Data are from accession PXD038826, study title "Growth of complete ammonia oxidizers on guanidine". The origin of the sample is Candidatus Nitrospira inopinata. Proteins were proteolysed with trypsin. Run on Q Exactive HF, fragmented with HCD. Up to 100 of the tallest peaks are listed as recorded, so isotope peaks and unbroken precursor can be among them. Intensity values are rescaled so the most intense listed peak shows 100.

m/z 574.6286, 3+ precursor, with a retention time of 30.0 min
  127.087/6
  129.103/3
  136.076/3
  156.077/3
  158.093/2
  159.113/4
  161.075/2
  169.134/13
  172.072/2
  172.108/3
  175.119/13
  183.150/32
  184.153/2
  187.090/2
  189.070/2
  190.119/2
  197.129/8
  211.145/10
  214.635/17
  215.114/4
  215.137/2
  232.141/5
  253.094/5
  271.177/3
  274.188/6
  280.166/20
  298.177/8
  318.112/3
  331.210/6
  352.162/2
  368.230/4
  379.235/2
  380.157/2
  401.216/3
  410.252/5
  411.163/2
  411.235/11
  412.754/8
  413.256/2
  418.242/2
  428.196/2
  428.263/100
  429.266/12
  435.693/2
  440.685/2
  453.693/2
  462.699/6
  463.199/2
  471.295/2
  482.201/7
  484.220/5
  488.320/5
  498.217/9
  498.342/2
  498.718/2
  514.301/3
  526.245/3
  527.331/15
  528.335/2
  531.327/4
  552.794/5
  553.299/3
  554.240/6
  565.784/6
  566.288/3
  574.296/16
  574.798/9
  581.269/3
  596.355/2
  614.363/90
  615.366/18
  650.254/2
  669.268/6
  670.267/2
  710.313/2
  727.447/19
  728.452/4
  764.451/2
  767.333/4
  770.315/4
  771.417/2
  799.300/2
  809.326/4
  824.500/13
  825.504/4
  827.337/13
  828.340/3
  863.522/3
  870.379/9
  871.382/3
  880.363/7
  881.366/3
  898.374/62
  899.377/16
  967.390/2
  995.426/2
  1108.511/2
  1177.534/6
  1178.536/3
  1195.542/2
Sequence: GMEVHDTGAPISVPVGR (high, 99%)
Modified residues: none; Cleavages seen: 14 of 16; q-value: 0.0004; Source protein: ATP synthase subunit beta (atpD, A0A0S4KNY5); Position in protein: 74-90
Identified fragments:
y1-NH3 158.093
a2 161.075
internal VP-CO 169.134
y1 175.119
internal PI-CO 183.150
internal PI-CO isotope 184.153
b2 189.070
internal VP 197.129
internal PI 211.145
y4++ 214.635
y2-NH3 215.114
y4++ isotope 215.137
y2 232.141
internal HD 253.094
internal PIS-H2O 280.166
internal PIS 298.177
b3 318.112
y3 331.210
internal VHD 352.162
y4-H2O 410.252
internal HDTG 411.163
y4-NH3 411.235
y8++ 412.754
y8++ isotope 413.256
y4 428.263
y4 isotope 429.266
b9-H2O++ 440.685
b10++ 498.217
b10++ isotope 498.718
a5 526.245
y5 527.331
y5 isotope 528.335
b5 554.240
y6-H2O 596.355
y6 614.363
y6 isotope 615.366
b6 669.268
b6 isotope 670.267
y7 727.447
y7 isotope 728.452
b7 770.315
b8-H2O 809.326
y8 824.500
y8 isotope 825.504
b8 827.337
b8 isotope 828.340
a9 870.379
a9 isotope 871.382
b9-H2O 880.363
b9-H2O isotope 881.366
b9 898.374
b9 isotope 899.377
b10 995.426
b11 1108.511
b12-H2O 1177.534
b12-H2O isotope 1178.536
b12 1195.542